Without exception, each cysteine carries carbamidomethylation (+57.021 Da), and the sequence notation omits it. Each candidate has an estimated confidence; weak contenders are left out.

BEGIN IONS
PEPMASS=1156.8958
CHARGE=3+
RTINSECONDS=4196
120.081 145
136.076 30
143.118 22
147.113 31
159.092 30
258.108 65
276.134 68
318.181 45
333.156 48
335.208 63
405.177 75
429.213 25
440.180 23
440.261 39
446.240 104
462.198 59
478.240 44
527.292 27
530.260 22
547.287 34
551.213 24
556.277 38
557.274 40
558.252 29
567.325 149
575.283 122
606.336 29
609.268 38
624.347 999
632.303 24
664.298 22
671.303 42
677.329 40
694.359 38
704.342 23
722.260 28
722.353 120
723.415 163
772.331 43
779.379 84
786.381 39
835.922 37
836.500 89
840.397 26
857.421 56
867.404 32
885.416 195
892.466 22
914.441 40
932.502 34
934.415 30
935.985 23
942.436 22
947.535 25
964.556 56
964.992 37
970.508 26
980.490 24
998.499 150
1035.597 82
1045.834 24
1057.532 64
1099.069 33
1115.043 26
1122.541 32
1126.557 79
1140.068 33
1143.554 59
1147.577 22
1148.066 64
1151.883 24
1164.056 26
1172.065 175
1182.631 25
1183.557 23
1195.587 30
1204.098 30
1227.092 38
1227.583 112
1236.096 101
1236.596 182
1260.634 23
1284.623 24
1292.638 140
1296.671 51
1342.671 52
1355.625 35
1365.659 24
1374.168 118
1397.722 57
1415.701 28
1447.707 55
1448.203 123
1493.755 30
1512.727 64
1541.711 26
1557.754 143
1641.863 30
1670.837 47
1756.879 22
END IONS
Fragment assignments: y(4) = 440.26; y(5) +S = 527.29; y(6) +P = 624.35; y(7) +V = 723.42; y(8) +L = 836.50; y(9) +Q = 964.56; y(10) +A = 1035.60; y(11) +M(+15.99) = 1182.63; y(12) +N = 1296.67; y(13) +T = 1397.72; y(14) +C = 1557.75; y(14)^2 = 779.38; y(15) +I = 1670.84; y(15)^2 = 835.92; y(16)^2 +L = 892.47; y(17)^2 +S = 935.99; y(19)^2 +WG = 1057.53; y(20)^2 +D = 1115.04; y(21)^2 +G = 1143.55; y(22)^2 +G = 1172.07; y(23)^2 +Q = 1236.10; y(24)^2 +I = 1292.64; y(25)^2 +Y = 1374.17; y(26)^2 +F = 1447.71; b(3) +LGF = 318.18; b(4) +Q = 446.24; b(5) +E = 575.28; b(6) +F = 722.35; b(7) +Y = 885.42; b(8) +I = 998.50; b(9) +Q = 1126.56; b(12) +GGD = 1355.63; b(13) +W = 1541.71; y(6)-18 = 606.34; y(9)-17 = 947.54; y(14)-64 = 1493.76; y(22)-64^2 = 1140.07; y(23)-64^2 = 1204.10; y(23)-18^2 = 1227.09; y(23)-17^2 = 1227.58; y(24)-64^2 = 1260.63; y(25)-17^2 = 1365.66; y(26)-64^2 = 1415.70; b(4)-17 = 429.21; b(5)-18 = 557.27; b(5)-17 = 558.25; b(6)-18 = 704.34; b(7)-18 = 867.40; b(8)-18 = 980.49; a(2) = 143.12; a(5) = 547.29; a(6) = 694.36; a(7) = 857.42; a(8) = 970.51; int QE = 258.11; int FQ = 276.13; int GFQ = 333.16; int FQE = 405.18; int EFY = 440.18; int GFQE = 462.20; imm(F) = 120.08; imm(Y) = 136.08; imm(W) = 159.09; y(23)^2 M+1 = 1236.60; y(26)^2 M+1 = 1448.20
Proposed sequence: LGFQEFYIQGGDWGSLICTNM(+15.99)AQLVPSHVKG, probability 99%
Theoretical neutral mass: 3467.6642 Da
Error: +0.4 ppm
Matched intensity: 80%
From protein: Epoxide hydrolase 1 (EPHX1, P07099)
Location: 215-245
Residues the ladder does not order: L1-F3, H28-G31

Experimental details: The origin of the sample is Homo sapiens. Experimental condition: clinical group: histologically normal; time: fetal; material: testis; extract: SDS-PAGE gel protein fractionation; method: gel fractionation, LTQ Orbitrap Velos; fraction: 12. MS2 fragmentation method: HCD.